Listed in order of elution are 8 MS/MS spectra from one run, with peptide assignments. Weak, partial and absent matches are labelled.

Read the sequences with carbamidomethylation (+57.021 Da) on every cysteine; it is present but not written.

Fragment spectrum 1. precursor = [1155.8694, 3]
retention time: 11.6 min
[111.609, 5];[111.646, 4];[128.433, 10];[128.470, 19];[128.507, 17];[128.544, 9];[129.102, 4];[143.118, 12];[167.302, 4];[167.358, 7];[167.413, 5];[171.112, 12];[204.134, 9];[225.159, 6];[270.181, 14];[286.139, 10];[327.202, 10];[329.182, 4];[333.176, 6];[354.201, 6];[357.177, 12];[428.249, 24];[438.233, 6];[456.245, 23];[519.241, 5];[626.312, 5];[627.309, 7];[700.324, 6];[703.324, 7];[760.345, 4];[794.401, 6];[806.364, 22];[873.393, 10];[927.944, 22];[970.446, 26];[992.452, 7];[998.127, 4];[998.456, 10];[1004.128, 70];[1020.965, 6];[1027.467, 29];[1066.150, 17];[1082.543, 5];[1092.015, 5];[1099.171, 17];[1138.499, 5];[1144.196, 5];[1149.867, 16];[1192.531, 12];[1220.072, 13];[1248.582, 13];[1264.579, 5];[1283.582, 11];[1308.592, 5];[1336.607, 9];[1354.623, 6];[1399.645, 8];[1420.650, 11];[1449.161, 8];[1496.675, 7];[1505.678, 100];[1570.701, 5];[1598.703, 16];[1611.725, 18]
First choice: GLVGEP[Oxidation]GP[Oxidation]AGSKGETGNKGEP[Oxidation]GSAGAQGPP[Oxidation]GPSGEEGK - 40% / none of these - 60%
Fragment ions:
| m/z | ion |
|---|---|
| 204.13 | y2+ |
| 333.18 | y3+ |
| 519.24 | y5+ |
| 703.32 | y7+ |
| 760.35 | y8+ |
| 873.39 | y9+ |
| 970.45 | y10+ |
| 1027.47 | y11+ |
| 1283.58 | y14+ |
| 1354.62 | y15+ |
| 1611.73 | y18+ |
| 806.36 | y18++ |
| 1192.53 | y26++ |
| 1420.65 | y31++ |
| 1449.16 | y32++ |
| 1505.68 | y33++ |
| 1598.70 | y35++ |
| 1066.15 | y35+++ |
| 1099.17 | y36+++ |
| 171.11 | b2+ |
| 270.18 | b3+ |
| 327.20 | b4+ |
| 456.25 | b5+ |
| 626.31 | b7+ |
| 1082.54 | b12+ |
| 927.94 | b20++ |
| 1092.02 | b24++ |
| 1220.07 | b27++ |
| 1248.58 | b28++ |
| 129.10 | y1-H2O+ |
| 1138.50 | y12-NH3+ |
| 1336.61 | y15-H2O+ |
| 1496.68 | y33-H2O++ |
| 438.23 | b5-H2O+ |
| 143.12 | a2+ |
| 428.25 | a5+ |
| 1149.87 | parent-H2O+++ |
| 286.14 | int VGE |

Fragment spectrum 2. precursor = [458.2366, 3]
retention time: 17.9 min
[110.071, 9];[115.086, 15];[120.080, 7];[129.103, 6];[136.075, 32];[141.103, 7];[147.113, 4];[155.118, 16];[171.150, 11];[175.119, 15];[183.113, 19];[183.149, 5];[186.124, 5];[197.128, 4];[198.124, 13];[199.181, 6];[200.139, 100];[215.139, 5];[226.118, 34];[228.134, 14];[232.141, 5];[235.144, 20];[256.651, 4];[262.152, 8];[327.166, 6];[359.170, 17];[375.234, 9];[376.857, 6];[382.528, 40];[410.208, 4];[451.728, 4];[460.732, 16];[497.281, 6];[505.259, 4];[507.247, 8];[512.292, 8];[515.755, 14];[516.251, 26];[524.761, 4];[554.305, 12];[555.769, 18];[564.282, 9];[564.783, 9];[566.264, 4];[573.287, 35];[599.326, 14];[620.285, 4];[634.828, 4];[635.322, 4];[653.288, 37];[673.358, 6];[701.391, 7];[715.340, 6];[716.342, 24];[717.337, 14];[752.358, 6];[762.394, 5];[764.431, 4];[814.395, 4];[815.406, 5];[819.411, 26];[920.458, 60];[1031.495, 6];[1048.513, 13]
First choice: NLPQTGYSHLSR - 99%
Chemical formula: C59H93N19O19
Matched intensity: 62%
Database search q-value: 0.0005
Fragment ions:
| m/z | ion |
|---|---|
| 175.12 | y1+ |
| 262.15 | y2+ |
| 375.23 | y3+ |
| 512.29 | y4+ |
| 256.65 | y4++ |
| 599.33 | y5+ |
| 762.39 | y6+ |
| 819.41 | y7+ |
| 410.21 | y7++ |
| 920.46 | y8+ |
| 460.73 | y8++ |
| 1048.51 | y9+ |
| 524.76 | y9++ |
| 573.29 | y10++ |
| 382.53 | y10+++ |
| 228.13 | b2+ |
| 451.73 | y8-H2O++ |
| 1031.50 | y9-NH3+ |
| 515.76 | y9-H2O++ |
| 516.25 | y9-NH3++ |
| 564.28 | y10-H2O++ |
| 200.14 | a2+ |
| 198.12 | int PQ-CO |
| 226.12 | int PQ |
| 327.17 | int PQT |
| 110.07 | immonium H |
| 136.08 | immonium Y |
| 564.78 | y10-H2O++ isotope |

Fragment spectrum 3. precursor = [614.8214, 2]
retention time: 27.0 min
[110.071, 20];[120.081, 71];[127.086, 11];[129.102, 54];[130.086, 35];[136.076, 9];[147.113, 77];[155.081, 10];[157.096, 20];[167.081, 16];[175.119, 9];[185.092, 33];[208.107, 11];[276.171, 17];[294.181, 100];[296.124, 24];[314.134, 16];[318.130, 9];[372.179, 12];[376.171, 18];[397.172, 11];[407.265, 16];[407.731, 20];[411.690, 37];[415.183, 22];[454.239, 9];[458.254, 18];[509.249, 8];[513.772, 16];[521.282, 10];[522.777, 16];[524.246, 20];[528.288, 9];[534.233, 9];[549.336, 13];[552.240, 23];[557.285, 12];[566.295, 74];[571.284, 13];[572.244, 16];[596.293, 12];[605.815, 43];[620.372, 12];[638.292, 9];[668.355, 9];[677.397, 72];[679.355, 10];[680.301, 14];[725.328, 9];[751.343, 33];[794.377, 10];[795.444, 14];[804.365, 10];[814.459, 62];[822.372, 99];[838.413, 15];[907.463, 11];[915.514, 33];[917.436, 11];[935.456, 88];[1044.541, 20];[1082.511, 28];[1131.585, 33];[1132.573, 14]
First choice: PSETHGAAAIFK - 99%
Chemical formula: C55H85N15O17
Matched intensity: 82%
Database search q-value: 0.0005
Fragment ions:
| m/z | ion |
|---|---|
| 147.11 | y1+ |
| 294.18 | y2+ |
| 407.27 | y3+ |
| 549.34 | y5+ |
| 620.37 | y6+ |
| 677.40 | y7+ |
| 814.46 | y8+ |
| 407.73 | y8++ |
| 458.25 | y9++ |
| 1044.54 | y10+ |
| 522.78 | y10++ |
| 1131.59 | y11+ |
| 566.30 | y11++ |
| 185.09 | b2+ |
| 314.13 | b3+ |
| 415.18 | b4+ |
| 552.24 | b5+ |
| 680.30 | b7+ |
| 751.34 | b8+ |
| 376.17 | b8++ |
| 822.37 | b9+ |
| 411.69 | b9++ |
| 935.46 | b10+ |
| 129.10 | y1-H2O+ |
| 130.09 | y1-NH3+ |
| 276.17 | y2-H2O+ |
| 513.77 | y10-H2O++ |
| 557.29 | y11-H2O++ |
| 167.08 | b2-H2O+ |
| 296.12 | b3-H2O+ |
| 397.17 | b4-H2O+ |
| 534.23 | b5-H2O+ |
| 804.37 | b9-H2O+ |
| 157.10 | a2+ |
| 524.25 | a5+ |
| 794.38 | a9+ |
| 907.46 | a10+ |
| 605.82 | parent-H2O++ |
| 318.13 | int SET |
| 110.07 | immonium H |
| 120.08 | immonium F |

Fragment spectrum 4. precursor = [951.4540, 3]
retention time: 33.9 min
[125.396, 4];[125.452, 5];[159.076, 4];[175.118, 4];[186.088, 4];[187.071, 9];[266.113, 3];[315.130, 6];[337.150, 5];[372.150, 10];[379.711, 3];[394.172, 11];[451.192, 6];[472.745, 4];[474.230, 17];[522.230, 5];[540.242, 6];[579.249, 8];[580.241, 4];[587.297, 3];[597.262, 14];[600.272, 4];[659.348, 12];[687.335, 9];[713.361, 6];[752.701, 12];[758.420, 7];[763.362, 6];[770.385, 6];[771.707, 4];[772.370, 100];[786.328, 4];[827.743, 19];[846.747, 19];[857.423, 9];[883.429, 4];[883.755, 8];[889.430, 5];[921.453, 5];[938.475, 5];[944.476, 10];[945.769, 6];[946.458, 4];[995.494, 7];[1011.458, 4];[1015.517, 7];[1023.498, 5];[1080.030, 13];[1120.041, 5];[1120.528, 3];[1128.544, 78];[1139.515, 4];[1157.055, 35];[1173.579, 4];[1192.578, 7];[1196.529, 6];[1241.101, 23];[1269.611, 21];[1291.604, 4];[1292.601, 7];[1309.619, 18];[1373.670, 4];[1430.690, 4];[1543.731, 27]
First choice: GEQGPAGPP[Oxidation]GFQGLP[Oxidation]GP[Oxidation]SGTAGEVGKP[Oxidation]GER - 75% / none of these - 25%
Fragment ions:
| m/z | ion |
|---|---|
| 175.12 | y1+ |
| 474.23 | y4+ |
| 659.35 | y6+ |
| 758.42 | y7+ |
| 379.71 | y7++ |
| 944.48 | y9+ |
| 472.75 | y9++ |
| 1015.52 | y10+ |
| 1173.58 | y12+ |
| 587.30 | y12++ |
| 1373.67 | y14+ |
| 687.34 | y14++ |
| 1430.69 | y15+ |
| 1543.73 | y16+ |
| 772.37 | y16++ |
| 857.42 | y18++ |
| 921.45 | y19++ |
| 1023.50 | y21++ |
| 1080.03 | y22++ |
| 1128.54 | y23++ |
| 1157.06 | y24++ |
| 1192.58 | y25++ |
| 1241.10 | y26++ |
| 1269.61 | y27++ |
| 846.75 | y27+++ |
| 889.43 | y28+++ |
| 187.07 | b2+ |
| 315.13 | b3+ |
| 372.15 | b4+ |
| 540.24 | b6+ |
| 597.26 | b7+ |
| 1011.46 | b11+ |
| 1139.52 | b12+ |
| 1196.53 | b13+ |
| 1309.62 | b14+ |
| 763.36 | y16-H2O++ |
| 1120.04 | y23-NH3++ |
| 451.19 | b5-H2O+ |
| 522.23 | b6-H2O+ |
| 579.25 | b7-H2O+ |
| 580.24 | b7-NH3+ |
| 1291.60 | b14-H2O+ |
| 1292.60 | b14-NH3+ |
| 159.08 | a2+ |
| 945.77 | parent-NH3+++ |
| 186.09 | int QG |

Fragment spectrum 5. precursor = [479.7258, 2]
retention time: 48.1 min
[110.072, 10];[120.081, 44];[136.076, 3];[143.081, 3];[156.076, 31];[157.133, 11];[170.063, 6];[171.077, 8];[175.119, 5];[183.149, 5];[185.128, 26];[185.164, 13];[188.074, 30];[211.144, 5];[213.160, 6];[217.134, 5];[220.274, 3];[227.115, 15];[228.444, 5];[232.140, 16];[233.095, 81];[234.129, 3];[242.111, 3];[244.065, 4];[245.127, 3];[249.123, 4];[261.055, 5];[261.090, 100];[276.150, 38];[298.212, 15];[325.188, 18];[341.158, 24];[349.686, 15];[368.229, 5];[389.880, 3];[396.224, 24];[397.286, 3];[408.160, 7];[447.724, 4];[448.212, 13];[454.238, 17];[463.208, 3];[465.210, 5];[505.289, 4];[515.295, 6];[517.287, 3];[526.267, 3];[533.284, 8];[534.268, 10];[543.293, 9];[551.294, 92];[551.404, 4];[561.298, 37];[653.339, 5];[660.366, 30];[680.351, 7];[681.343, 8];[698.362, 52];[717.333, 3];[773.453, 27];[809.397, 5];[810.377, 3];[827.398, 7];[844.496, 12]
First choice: MEFPLNAH - 99%
Chemical formula: C43H63N11O12S
Matched intensity: 63%
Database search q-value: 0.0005
Fragment ions:
| m/z | ion |
|---|---|
| 156.08 | y1+ |
| 227.12 | y2+ |
| 341.16 | y3+ |
| 454.24 | y4+ |
| 551.29 | y5+ |
| 276.15 | y5++ |
| 698.36 | y6+ |
| 349.69 | y6++ |
| 827.40 | y7+ |
| 261.09 | b2+ |
| 408.16 | b3+ |
| 534.27 | y5-NH3+ |
| 681.34 | y6-NH3+ |
| 809.40 | y7-H2O+ |
| 810.38 | y7-NH3+ |
| 233.10 | a2+ |
| 183.15 | int PL-CO |
| 211.14 | int PL |
| 217.13 | int FP-CO |
| 245.13 | int FP |
| 325.19 | int PLN |
| 396.22 | int PLNA |
| 110.07 | immonium H |
| 120.08 | immonium F |

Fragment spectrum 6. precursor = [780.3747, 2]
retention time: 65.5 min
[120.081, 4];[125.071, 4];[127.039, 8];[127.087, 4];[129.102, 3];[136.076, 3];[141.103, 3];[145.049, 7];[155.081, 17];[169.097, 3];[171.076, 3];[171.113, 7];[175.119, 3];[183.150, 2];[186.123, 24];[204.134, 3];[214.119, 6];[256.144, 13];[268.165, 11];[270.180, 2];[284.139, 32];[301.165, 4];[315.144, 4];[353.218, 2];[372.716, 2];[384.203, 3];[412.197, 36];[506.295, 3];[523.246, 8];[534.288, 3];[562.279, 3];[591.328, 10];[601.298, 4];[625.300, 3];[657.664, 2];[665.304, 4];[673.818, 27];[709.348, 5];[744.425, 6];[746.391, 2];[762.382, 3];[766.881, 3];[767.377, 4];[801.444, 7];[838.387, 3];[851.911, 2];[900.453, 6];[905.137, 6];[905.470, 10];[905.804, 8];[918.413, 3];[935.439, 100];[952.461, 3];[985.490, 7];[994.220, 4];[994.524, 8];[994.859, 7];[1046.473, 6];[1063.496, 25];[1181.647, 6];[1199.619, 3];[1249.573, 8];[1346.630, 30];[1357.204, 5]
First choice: NVPWQPEFQMQR - 99%
Chemical formula: C70H102N20O19S
Matched intensity: 61%
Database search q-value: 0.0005
Fragment ions:
| m/z | ion |
|---|---|
| 175.12 | y1+ |
| 562.28 | y4+ |
| 709.35 | y5+ |
| 838.39 | y6+ |
| 935.44 | y7+ |
| 1063.50 | y8+ |
| 1249.57 | y9+ |
| 1346.63 | y10+ |
| 673.82 | y10++ |
| 214.12 | b2+ |
| 918.41 | y7-NH3+ |
| 1046.47 | y8-NH3+ |
| 523.25 | y8-H2O++ |
| 665.30 | y10-NH3++ |
| 186.12 | a2+ |
| 256.14 | int PW-CO |
| 284.14 | int PW |
| 315.14 | int WQ |
| 412.20 | int PWQ |
| 120.08 | immonium F |

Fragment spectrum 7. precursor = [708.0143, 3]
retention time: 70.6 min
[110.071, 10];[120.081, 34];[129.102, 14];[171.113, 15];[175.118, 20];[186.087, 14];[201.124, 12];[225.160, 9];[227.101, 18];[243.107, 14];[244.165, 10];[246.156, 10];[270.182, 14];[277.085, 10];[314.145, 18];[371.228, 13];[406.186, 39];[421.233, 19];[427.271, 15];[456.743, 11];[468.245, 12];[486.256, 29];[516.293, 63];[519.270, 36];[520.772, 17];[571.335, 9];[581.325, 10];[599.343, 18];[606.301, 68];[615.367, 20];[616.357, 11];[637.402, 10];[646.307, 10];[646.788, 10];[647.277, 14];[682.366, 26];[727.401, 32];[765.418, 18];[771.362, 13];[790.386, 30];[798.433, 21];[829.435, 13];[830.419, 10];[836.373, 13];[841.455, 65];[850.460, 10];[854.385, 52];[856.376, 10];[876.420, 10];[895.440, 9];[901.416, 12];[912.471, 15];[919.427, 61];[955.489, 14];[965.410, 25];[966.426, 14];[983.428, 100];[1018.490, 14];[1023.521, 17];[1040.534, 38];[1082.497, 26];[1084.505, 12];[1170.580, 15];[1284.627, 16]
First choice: LGVTDLQANQVEM[Oxidation]TSLCAR - 99%
Chemical formula: C86H148N26O32S2
Matched intensity: 58%
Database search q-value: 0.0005
Fragment ions:
| m/z | ion |
|---|---|
| 175.12 | y1+ |
| 246.16 | y2+ |
| 406.19 | y3+ |
| 519.27 | y4+ |
| 606.30 | y5+ |
| 854.39 | y7+ |
| 983.43 | y8+ |
| 1082.50 | y9+ |
| 171.11 | b2+ |
| 270.18 | b3+ |
| 371.23 | b4+ |
| 486.26 | b5+ |
| 599.34 | b6+ |
| 727.40 | b7+ |
| 798.43 | b8+ |
| 912.47 | b9+ |
| 1040.53 | b10+ |
| 790.39 | y7-CH4SO+ |
| 836.37 | y7-H2O+ |
| 919.43 | y8-CH4SO+ |
| 965.41 | y8-H2O+ |
| 468.25 | b5-H2O+ |
| 581.33 | b6-H2O+ |
| 895.44 | b9-NH3+ |
| 1023.52 | b10-NH3+ |
| 186.09 | int AN |
| 201.12 | int VT |
| 243.11 | int NQ |
| 277.09 | int EM[Oxidation] |
| 314.15 | int QAN |

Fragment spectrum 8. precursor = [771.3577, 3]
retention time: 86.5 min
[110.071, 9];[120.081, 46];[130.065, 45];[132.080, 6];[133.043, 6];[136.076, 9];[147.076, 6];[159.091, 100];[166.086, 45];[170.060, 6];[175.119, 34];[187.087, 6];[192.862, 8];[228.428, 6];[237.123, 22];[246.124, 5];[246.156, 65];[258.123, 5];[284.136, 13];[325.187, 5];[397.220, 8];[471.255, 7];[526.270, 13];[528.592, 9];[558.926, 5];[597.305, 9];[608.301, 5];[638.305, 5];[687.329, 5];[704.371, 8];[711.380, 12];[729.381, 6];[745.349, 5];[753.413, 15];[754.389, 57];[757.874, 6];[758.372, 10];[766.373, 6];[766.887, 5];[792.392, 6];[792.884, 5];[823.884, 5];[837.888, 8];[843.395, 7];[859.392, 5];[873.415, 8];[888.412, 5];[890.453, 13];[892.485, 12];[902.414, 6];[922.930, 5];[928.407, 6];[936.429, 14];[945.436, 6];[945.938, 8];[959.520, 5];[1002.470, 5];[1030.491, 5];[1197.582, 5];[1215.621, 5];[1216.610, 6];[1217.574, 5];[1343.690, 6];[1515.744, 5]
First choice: WPNLIHEPLDQGNCAGSWAF - 99%
Chemical formula: C105H146N28O30S
Matched intensity: 44%
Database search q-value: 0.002
Fragment ions:
| m/z | ion |
|---|---|
| 166.09 | y1+ |
| 237.12 | y2+ |
| 638.31 | y6+ |
| 284.14 | b2+ |
| 890.45 | b7+ |
| 1215.62 | b10+ |
| 608.30 | b10++ |
| 1343.69 | b11+ |
| 757.87 | b13++ |
| 837.89 | b14++ |
| 873.42 | b15++ |
| 945.44 | b17++ |
| 1197.58 | b10-H2O+ |
| 936.43 | b17-H2O++ |
| 325.19 | int PNL |
| 704.37 | int PNLIHE |
| 110.07 | immonium H |
| 120.08 | immonium F |
| 133.04 | immonium C(cam) |
| 159.09 | immonium W |
| 758.37 | b13++ isotope |
| 945.94 | b17++ isotope |

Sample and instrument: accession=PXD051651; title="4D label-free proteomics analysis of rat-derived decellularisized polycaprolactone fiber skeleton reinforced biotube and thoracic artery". The sample was obtained from Rattus norvegicus. The study profiles the proteins in two decellularized rat-derived scaffolds to judge their capacity to induce vascular regeneration as vascular grafts. It compares a decellularized polycaprolactone fiber skeleton reinforced biotube with decellularized thoracic artery using label-free proteomics. Sample conditions: material: decellularized polycaprolactone fiber reinforced biotube. The enzyme used for digestion was trypsin. Mass spectrometer Orbitrap Fusion, fragmentation HCD.